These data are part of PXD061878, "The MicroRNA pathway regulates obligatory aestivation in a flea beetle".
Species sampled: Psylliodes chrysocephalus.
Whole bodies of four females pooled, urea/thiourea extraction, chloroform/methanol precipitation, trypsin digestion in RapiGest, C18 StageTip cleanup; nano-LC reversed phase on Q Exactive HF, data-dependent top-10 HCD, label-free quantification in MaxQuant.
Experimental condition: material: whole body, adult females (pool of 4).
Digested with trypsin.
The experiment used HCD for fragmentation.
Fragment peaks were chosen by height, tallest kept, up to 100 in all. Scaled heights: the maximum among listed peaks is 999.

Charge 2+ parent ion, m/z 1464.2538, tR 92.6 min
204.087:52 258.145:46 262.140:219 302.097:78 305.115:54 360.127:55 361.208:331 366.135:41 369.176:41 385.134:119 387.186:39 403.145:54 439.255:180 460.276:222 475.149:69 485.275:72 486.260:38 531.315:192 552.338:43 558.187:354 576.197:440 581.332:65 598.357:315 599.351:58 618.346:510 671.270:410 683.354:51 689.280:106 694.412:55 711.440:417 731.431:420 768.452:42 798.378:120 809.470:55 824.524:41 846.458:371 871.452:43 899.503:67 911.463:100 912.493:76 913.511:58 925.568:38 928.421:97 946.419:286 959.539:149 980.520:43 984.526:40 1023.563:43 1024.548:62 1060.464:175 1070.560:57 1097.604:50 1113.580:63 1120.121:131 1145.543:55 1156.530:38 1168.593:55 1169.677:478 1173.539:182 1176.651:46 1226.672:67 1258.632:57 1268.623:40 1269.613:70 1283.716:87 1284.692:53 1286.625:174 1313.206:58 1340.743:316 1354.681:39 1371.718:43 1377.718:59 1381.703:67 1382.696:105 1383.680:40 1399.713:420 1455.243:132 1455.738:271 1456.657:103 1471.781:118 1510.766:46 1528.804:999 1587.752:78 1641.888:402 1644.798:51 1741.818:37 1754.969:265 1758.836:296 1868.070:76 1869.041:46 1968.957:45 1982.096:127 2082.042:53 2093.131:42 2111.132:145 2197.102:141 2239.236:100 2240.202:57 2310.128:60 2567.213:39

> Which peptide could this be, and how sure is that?
[Acetyl]-MEGDTIKENLLIGMGNPLLDISAVVDK
P(correct): 99%

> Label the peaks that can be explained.
258.145 = int KE | 262.140 = y2 | 302.097 = int EGD | 361.208 = y3 | 387.186 = int GDTI | 403.145 = int EGDT | 439.255 = int PLLD | 460.276 = y4 | 475.149 = b4 | 485.275 = int IKEN | 531.315 = y5 | 552.338 = int PLLDI | 558.187 = b5-H2O | 576.197 = b5 | 618.346 = y6 | 671.270 = b6-H2O | 689.280 = b6 | 731.431 = y7 | 846.458 = y8 | 946.419 = b8 | 959.539 = y9 | 1060.464 = b9 | 1120.121 = y21++ | 1145.543 = a10 | 1156.530 = b10-NH3 | 1169.677 = y11 | 1173.539 = b10 | 1258.632 = a11 | 1268.623 = b11-H2O | 1269.613 = b11-NH3 | 1283.716 = y12 | 1284.692 = y24++ | 1286.625 = b11 | 1313.206 = y25++ | 1340.743 = y13 | 1371.718 = a12 | 1381.703 = b12-H2O | 1382.696 = b12-NH3 | 1399.713 = b12 | 1455.243 = precursor-H2O++ | 1455.738 = precursor-NH3++ | 1471.781 = y14 | 1528.804 = y15 | 1641.888 = y16 | 1644.798 = b15 | 1741.818 = b16-NH3 | 1754.969 = y17 | 1758.836 = b16 | 1868.070 = y18 | 1968.957 = b18 | 1982.096 = y19 | 2082.042 = b19 | 2093.131 = y20-H2O | 2111.132 = y20 | 2197.102 = b20 | 2239.236 = y21

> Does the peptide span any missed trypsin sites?
1, after K7.

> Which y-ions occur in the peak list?
y2, y3, y4, y5, y6, y7, y8, y9, y11, y12, y13, y14, y15, y16, y17, y18, y19, y20, y21, y24 and y25.

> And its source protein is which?
Adenosine kinase (PSYICH_LOCUS13323, A0A9P0GJP3), residues 1 to 27.

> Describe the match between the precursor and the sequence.
Error in ppm: -3.4 (calculated m/z 1464.2588).